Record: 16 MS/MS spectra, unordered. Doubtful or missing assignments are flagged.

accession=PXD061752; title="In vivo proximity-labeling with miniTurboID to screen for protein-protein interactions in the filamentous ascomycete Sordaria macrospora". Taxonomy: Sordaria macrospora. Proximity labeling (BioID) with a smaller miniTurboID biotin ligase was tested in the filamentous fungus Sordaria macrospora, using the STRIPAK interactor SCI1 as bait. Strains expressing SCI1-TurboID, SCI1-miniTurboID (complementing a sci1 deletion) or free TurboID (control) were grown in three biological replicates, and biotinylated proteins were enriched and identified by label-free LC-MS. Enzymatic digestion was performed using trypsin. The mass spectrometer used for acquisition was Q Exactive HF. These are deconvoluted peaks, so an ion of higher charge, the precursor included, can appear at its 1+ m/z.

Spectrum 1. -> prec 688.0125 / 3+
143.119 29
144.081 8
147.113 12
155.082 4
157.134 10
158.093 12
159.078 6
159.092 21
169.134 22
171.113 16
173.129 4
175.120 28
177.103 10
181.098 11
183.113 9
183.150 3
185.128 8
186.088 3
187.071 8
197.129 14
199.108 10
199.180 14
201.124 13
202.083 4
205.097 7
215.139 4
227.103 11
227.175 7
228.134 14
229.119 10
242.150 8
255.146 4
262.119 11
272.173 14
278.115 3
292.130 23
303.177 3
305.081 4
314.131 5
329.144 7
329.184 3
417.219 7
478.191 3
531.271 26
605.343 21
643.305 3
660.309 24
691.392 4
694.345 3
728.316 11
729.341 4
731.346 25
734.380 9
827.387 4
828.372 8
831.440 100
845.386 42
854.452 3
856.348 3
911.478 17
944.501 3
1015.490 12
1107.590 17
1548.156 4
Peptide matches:
1. IQDAANDVYQIPESVFPR (prob. 90%)
Annotated peaks: y(1)-17 at 158.093, y(1) at 175.120, b(2) at 242.150, y(2)-17 at 255.146, y(2) at 272.173, y(5)^2 at 303.177, internal NDV at 329.144, a(3) at 329.184, y(5) at 605.343, b(7) at 728.316, y(6) at 734.380, b(8) at 827.387, y(7) at 831.440

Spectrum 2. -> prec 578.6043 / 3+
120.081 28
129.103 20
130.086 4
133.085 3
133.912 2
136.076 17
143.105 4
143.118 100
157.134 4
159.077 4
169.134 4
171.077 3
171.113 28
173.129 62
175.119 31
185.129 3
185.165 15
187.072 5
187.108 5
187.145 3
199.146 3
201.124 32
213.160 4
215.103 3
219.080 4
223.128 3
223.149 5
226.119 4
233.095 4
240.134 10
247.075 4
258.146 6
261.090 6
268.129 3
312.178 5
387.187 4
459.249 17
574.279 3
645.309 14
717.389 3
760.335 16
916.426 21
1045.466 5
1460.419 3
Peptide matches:
1. AVSLADMEGVDADFHR picked at isotope +1 (prob. 99%)
Annotated peaks: F immonium at 120.081, a(2) at 143.118, internal LA-28 at 157.134, internal AD-28 at 159.077, b(2) at 171.113, internal SL-28 at 173.129, y(1) at 175.119, internal LA at 185.129, internal AD at 187.072, internal VS at 187.108, internal SL at 201.124, internal VD at 215.103, internal DM-28 at 219.080, internal ME-28 at 233.095, b(3)-18 at 240.134, internal DM at 247.075, b(3) at 258.146, internal ME at 261.090, y(2) at 312.178, internal SLAD at 387.187, y(3) at 459.249, y(4) at 574.279, y(5) at 645.309, y(6) at 760.335, y(8) at 916.426, y(9) at 1045.466

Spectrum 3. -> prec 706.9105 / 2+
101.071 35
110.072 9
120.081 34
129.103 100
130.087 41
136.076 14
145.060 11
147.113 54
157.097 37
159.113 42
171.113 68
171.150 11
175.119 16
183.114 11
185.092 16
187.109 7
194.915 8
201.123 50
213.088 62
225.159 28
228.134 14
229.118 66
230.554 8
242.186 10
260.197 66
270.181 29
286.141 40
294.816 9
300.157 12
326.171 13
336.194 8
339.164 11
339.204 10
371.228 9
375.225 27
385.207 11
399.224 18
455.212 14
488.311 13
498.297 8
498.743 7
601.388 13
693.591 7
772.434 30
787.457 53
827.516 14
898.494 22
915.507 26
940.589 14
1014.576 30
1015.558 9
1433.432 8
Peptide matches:
1. IGVEVQGEILDLK (prob. 90%)
Annotated peaks: Q immonium at 101.071, y(1)-18 at 129.103, y(1)-17 at 130.087, y(1) at 147.113, b(2) at 171.113, a(3) at 242.186, y(2) at 260.197, b(3) at 270.181, internal GVE at 286.141, internal GEI at 300.157, a(4) at 371.228, y(3) at 375.225, internal GVEV at 385.207, b(4) at 399.224, y(4) at 488.311, b(5) at 498.297, y(5) at 601.388, y(7) at 787.457, y(8)-17 at 898.494, y(8) at 915.507, y(9) at 1014.576

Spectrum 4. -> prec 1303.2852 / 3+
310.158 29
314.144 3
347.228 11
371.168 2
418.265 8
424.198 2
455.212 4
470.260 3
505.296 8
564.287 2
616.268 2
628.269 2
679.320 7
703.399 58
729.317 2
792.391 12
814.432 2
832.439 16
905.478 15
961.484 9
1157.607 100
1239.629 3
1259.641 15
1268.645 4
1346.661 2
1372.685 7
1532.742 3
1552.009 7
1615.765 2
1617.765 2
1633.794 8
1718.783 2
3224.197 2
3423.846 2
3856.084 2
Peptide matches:
1. GQQLHDILK[Biotin]SGETPDWSASMQSQPVEEPTSALSK (prob. 40%)
2. none of these (prob. 60%)
Annotated peaks: b(3) at 314.144, y(3) at 347.228, y(4) at 418.265, internal PVEE at 455.212, internal PTSAL at 470.260, y(5) at 505.296, b(5) at 564.287, internal K[Biotin]SGE at 628.269, b(6) at 679.320, y(7) at 703.399, b(7) at 792.391, y(8)-18 at 814.432, y(8) at 832.439, b(8) at 905.478, y(9) at 961.484, y(11) at 1157.607, b(9) at 1259.641, y(12)-17 at 1268.645, y(13) at 1372.685, b(12) at 1532.742, b(13)-18 at 1615.765, b(13) at 1633.794

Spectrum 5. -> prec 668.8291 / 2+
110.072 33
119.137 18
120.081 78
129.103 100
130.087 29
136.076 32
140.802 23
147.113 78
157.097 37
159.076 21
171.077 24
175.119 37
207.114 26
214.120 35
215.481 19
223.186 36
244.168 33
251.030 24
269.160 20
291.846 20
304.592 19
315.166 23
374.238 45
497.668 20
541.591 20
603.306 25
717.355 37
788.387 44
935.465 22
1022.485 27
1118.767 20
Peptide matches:
1. VGGTSFANNN[Deamidated]GAVK (prob. 95%)
Annotated peaks: F immonium at 120.081, a(2) at 129.103, y(1)-17 at 130.087, y(1) at 147.113, b(2) at 157.097, internal GT at 159.076, b(3) at 214.120, b(4) at 315.166, y(4) at 374.238, y(6) at 603.306, y(7) at 717.355, y(8) at 788.387, y(9) at 935.465, y(10) at 1022.485

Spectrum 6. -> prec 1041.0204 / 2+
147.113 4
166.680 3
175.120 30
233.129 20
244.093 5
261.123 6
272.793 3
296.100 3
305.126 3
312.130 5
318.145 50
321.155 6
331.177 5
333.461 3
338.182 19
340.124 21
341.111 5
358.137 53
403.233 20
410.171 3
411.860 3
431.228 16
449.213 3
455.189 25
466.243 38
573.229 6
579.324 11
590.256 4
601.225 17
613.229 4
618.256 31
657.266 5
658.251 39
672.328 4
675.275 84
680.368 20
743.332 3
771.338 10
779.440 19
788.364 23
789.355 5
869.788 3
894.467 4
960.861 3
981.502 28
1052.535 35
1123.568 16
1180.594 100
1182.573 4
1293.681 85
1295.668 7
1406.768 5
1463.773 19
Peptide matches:
1. [Formyl]-TNNPYGIIGAASDVTLGAYR (prob. 75%)
2. T[Formyl]NNPYGIIGAASDVTLGAYR (prob. 15%)
3. none of these (prob. 10%)
The fragments leave the site open.
Annotated peaks (top candidate): y(1) at 175.120, internal PY-28 at 233.129, b(2) at 244.093, internal PY at 261.123, internal PYG at 318.145, y(2)-17 at 321.155, y(2) at 338.182, b(3)-18 at 340.124, b(3)-17 at 341.111, b(3) at 358.137, internal PYGI at 431.228, y(4)-17 at 449.213, b(4) at 455.189, y(4) at 466.243, y(5) at 579.324, a(5) at 590.256, b(5)-17 at 601.225, b(5) at 618.256, b(6)-18 at 657.266, b(6)-17 at 658.251, b(6) at 675.275, y(6) at 680.368, b(7)-17 at 771.338, y(7) at 779.440, b(7) at 788.364, y(8) at 894.467, y(9) at 981.502, y(10) at 1052.535, y(11) at 1123.568, y(12) at 1180.594, y(13) at 1293.681, y(14) at 1406.768, y(15) at 1463.773

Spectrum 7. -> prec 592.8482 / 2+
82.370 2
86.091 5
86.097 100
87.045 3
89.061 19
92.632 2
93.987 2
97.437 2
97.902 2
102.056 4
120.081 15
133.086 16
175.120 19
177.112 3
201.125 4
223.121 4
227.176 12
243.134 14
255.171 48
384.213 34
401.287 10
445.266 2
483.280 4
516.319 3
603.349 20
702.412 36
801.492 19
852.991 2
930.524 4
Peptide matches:
1. [Formyl]-LIEVVSDLLR (prob. 85%)
2. none of these (prob. 15%)
Annotated peaks: L/I immonium at 86.097, E immonium at 102.056, y(1) at 175.120, a(2) at 227.176, internal IE at 243.134, b(2) at 255.171, b(3) at 384.213, y(3) at 401.287, b(4) at 483.280, y(4) at 516.319, y(5) at 603.349, y(6) at 702.412, y(7) at 801.492, y(8) at 930.524

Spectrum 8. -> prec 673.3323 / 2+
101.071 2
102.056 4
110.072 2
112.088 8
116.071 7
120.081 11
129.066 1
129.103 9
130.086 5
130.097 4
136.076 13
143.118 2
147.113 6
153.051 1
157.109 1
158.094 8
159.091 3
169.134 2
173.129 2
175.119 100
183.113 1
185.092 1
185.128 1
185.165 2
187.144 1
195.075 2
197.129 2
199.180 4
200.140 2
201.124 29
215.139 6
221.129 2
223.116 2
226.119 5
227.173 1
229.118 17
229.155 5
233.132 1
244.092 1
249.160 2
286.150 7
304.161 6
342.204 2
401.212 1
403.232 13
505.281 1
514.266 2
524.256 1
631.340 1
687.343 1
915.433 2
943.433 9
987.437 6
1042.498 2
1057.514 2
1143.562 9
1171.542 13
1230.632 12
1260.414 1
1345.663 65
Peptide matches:
1. DLLTSYVEVER and a sodium ion in place of a proton (+21.982 Da), position not fixed by the fragments (prob. 90%)
Annotated peaks: E immonium at 102.056, R-17 immonium at 112.088, Y immonium at 136.076, y(1)-18 at 157.109, y(1)-17 at 158.094, y(1) at 175.119, internal LT-28 at 187.144, internal LT-18 at 197.129, internal LL-28 at 199.180, a(2) at 201.124, internal LT at 215.139, internal LL at 227.173, b(2) at 229.118, y(2)-18 at 286.150, y(2) at 304.161, b(3) at 342.204, y(3) at 403.232, b(8) at 943.433, y(8)-17 at 987.437, b(9) at 1042.498, b(10) at 1171.542, y(10) at 1230.632, precursor at 1345.663

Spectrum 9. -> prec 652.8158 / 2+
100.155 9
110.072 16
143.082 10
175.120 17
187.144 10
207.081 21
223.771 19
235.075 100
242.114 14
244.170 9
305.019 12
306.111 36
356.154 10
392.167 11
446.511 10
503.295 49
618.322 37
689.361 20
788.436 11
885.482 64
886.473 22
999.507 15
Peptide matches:
1. M[Oxidation]SANPVAN[Deamidated]GGTIR (prob. 99%)
Annotated peaks: y(1) at 175.120, a(2) at 207.081, b(2) at 235.075, b(3)-64 at 242.114, b(3) at 306.111, b(4)-64 at 356.154, y(5) at 503.295, y(6) at 618.322, y(7) at 689.361, y(8) at 788.436, y(9) at 885.482, y(10) at 999.507

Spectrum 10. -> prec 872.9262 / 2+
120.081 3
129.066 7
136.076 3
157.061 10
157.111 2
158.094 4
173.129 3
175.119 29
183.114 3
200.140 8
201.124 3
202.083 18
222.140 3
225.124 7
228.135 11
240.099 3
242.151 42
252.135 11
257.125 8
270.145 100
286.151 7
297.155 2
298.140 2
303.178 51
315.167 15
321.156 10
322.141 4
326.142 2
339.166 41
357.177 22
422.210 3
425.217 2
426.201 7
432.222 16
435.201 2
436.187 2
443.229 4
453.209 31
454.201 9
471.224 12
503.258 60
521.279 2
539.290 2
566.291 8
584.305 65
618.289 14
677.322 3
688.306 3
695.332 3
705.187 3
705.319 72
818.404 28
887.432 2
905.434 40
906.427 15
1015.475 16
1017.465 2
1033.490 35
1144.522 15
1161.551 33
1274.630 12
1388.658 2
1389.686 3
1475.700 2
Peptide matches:
1. [Formyl]-QISNLQQSISDAEQR (prob. 90%)
Annotated peaks: a(1) at 129.066, b(1) at 157.061, y(1)-17 at 158.094, internal IS-28 at 173.129, y(1) at 175.119, internal IS-18 at 183.114, internal NL-28 at 200.140, internal IS at 201.124, internal SN at 202.083, internal NL at 228.135, a(2) at 242.151, b(2)-18 at 252.135, internal QQ at 257.125, b(2) at 270.145, y(2)-17 at 286.151, internal ISN-18 at 297.155, y(2) at 303.178, internal ISN at 315.167, b(3)-18 at 339.166, b(3) at 357.177, y(3) at 432.222, b(4)-18 at 453.209, b(4)-17 at 454.201, b(4) at 471.224, y(4) at 503.258, b(5)-18 at 566.291, b(5) at 584.305, y(5) at 618.289, b(6)-17 at 695.332, y(6) at 705.319, y(7) at 818.404, y(8)-18 at 887.432, y(8) at 905.434, y(9)-18 at 1015.475, y(9) at 1033.490, y(10)-17 at 1144.522, y(10) at 1161.551, y(11) at 1274.630, y(13) at 1475.700

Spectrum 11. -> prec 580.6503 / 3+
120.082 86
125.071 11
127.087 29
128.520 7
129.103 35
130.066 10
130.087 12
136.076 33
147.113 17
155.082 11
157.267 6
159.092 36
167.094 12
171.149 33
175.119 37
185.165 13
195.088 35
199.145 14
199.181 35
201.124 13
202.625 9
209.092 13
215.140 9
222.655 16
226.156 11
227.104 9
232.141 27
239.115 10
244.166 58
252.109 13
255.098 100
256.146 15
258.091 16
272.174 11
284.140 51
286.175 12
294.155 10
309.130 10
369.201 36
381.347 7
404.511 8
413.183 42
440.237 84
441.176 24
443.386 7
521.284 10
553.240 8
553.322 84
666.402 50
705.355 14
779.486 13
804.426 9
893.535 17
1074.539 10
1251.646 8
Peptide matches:
1. [Formyl]-EPWIVGHNLLIAHGR (prob. 75%)
2. none of these (prob. 25%)
Annotated peaks: W immonium at 159.092, internal GH-28 at 167.094, y(1) at 175.119, internal GH at 195.088, a(2) at 227.104, y(2) at 232.141, internal HN at 252.109, b(2) at 255.098, internal PW-28 at 256.146, internal PW at 284.140, internal VGH at 294.155, internal GHN at 309.130, y(3) at 369.201, a(3) at 413.183, y(4) at 440.237, b(3) at 441.176, y(5) at 553.322, y(6) at 666.402, y(7) at 779.486, y(8) at 893.535, b(9) at 1074.539

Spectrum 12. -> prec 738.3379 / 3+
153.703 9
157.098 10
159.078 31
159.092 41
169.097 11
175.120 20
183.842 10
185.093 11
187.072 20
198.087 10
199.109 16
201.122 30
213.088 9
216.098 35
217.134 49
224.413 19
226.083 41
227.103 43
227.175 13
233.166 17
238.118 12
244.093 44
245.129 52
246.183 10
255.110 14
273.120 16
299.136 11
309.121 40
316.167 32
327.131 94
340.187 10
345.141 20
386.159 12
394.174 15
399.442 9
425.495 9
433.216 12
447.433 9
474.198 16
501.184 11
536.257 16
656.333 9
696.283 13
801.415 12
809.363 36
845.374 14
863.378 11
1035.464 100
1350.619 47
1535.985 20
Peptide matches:
1. [Formyl]-SQTFGTNVPFAPELC[Carbamidomethyl]AASC[Carbamidomethyl]K (prob. 40%)
2. none of these (prob. 60%)
Annotated peaks: internal GT at 159.078, internal AP at 169.097, internal PE-28 at 199.109, a(2) at 216.098, internal PF-28 at 217.134, b(2)-18 at 226.083, internal PE at 227.103, b(2) at 244.093, internal PF at 245.129, internal GTN-18 at 255.110, internal GTN at 273.120, internal PFA at 316.167, b(3)-18 at 327.131, internal PEL at 340.187, b(3) at 345.141, y(3) at 394.174, b(4)-18 at 474.198, y(5) at 536.257, y(6) at 696.283, y(7) at 809.363, b(8)-18 at 845.374, b(8) at 863.378, y(9) at 1035.464, y(12) at 1350.619

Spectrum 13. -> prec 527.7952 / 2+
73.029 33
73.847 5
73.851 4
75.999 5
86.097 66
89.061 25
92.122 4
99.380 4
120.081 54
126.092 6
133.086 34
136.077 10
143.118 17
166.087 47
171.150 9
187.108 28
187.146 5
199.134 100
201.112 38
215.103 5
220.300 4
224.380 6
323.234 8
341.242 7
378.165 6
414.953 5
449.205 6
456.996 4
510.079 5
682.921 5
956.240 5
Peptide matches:
1. DVYALLTLF (prob. 60%)
2. none of these (prob. 40%)
Annotated peaks: L/I immonium at 86.097, F immonium at 120.081, Y immonium at 136.077, y(1) at 166.087, a(2) at 187.108, b(2) at 215.103, b(3) at 378.165, b(4) at 449.205

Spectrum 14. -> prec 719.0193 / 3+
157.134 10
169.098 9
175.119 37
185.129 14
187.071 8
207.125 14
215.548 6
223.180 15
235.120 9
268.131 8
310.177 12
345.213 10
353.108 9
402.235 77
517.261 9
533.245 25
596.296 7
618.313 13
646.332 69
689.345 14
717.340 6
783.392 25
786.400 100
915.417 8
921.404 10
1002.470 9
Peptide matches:
1. [Formyl]-AAPHGAIHLADASEPATDGPTK (prob. 85%)
2. none of these (prob. 15%)
Annotated peaks: internal AI-28 at 157.134, internal AP at 169.098, internal AI at 185.129, internal AD at 187.071, internal PH-28 at 207.125, internal PH at 235.120, b(3) at 268.131, y(3) at 345.213, y(4) at 402.235, y(5) at 517.261, b(6) at 533.245, y(6) at 618.313, b(7) at 646.332, y(7) at 689.345, b(8) at 783.392, y(8) at 786.400, y(10) at 1002.470

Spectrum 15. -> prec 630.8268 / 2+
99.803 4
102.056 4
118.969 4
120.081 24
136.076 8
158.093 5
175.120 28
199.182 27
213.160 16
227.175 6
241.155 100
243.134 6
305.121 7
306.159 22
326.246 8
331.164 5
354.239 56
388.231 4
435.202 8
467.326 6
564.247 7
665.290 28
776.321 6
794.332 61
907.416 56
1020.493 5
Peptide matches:
1. [Formyl]-LVLLETEEMR (prob. 90%)
Annotated peaks: E immonium at 102.056, y(1)-17 at 158.093, y(1) at 175.120, internal LL-28 at 199.182, a(2) at 213.160, internal LL at 227.175, b(2) at 241.155, internal LE at 243.134, y(2) at 306.159, a(3) at 326.246, b(3) at 354.239, y(3) at 435.202, b(4) at 467.326, y(4) at 564.247, y(5) at 665.290, y(6)-18 at 776.321, y(6) at 794.332, y(7) at 907.416, y(8) at 1020.493

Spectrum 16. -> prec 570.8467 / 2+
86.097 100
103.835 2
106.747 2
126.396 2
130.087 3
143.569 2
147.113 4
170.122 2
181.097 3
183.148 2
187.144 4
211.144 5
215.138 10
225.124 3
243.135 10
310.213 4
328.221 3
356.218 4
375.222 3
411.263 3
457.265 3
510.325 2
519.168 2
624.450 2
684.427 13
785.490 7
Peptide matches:
1. [Formyl]-TLLTPLVVEK (prob. 85%)
2. none of these (prob. 15%)
Annotated peaks: L/I immonium at 86.097, y(1)-17 at 130.087, y(1) at 147.113, internal PL-28 at 183.148, internal PL at 211.144, a(2) at 215.138, b(2)-18 at 225.124, b(2) at 243.135, internal PLV at 310.213, a(3) at 328.221, b(3) at 356.218, y(3) at 375.222, internal TPLV at 411.263, b(4) at 457.265, y(6) at 684.427